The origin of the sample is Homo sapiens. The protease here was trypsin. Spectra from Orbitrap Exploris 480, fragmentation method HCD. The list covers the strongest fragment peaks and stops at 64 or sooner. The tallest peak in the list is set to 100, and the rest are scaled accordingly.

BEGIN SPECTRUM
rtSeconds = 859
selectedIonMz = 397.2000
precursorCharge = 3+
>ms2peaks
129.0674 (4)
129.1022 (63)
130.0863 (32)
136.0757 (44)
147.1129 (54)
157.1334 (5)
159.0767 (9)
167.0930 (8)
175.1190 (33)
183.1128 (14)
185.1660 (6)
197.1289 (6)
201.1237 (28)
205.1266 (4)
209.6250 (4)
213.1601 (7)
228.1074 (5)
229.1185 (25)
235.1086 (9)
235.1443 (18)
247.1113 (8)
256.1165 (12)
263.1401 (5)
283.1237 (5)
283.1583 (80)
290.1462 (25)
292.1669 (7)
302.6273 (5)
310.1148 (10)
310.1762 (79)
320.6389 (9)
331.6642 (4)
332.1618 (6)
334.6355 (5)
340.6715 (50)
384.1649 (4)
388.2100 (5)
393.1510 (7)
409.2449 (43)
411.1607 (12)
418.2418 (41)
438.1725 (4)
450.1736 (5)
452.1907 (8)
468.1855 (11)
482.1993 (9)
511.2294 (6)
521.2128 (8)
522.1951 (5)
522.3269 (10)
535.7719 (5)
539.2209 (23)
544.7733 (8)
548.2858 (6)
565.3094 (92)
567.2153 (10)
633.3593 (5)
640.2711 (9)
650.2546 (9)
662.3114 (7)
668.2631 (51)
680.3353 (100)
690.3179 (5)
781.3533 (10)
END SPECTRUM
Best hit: TD[Carbamidomethyl]HGAEIVYK
Certainty: 25%
Lower-ranked matches: [Carbamidomethyl]-TDHGAEIVYK - 25%; TDH[Carbamidomethyl]GAEIVYK - 25%
These differ only in where the modification sits.
Neutral mass: 1188.578 Da
Interpreted peaks (best match): 147.11 (y1), 310.18 (y2), 409.24 (y3), 205.13 (y3++), 522.33 (y4), 544.77 (y9++), 411.16 (b3), 468.19 (b4), 539.22 (b5), 668.26 (b6), 334.64 (b6++), 781.35 (b7), 129.10 (y1-H2O), 130.09 (y1-NH3), 292.17 (y2-H2O), 633.36 (y5-H2O), 535.77 (y9-H2O++), 393.15 (b3-H2O), 450.17 (b4-H2O), 521.21 (b5-H2O), 650.25 (b6-H2O), 511.23 (a5), 640.27 (a6), 438.17 (internal-D[Carbamidomethyl]HGA), 136.08 (immonium Y)